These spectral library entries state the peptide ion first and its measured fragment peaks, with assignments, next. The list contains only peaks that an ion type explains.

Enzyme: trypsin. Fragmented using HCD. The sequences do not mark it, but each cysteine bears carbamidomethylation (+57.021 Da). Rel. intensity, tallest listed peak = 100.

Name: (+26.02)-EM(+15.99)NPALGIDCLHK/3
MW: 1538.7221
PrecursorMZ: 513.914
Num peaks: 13
110.071 53 imm(H)
129.102 61 y1-H2O
130.087 20 y1-NH3
147.113 42 y1
284.172 27 y2
303.101 20 b2
393.200 13 y6^2+
417.143 100 b3
585.242 35 b5
672.316 35 y5
785.400 15 y6
842.417 38 y7
955.509 28 y8
Probability correct: 0.90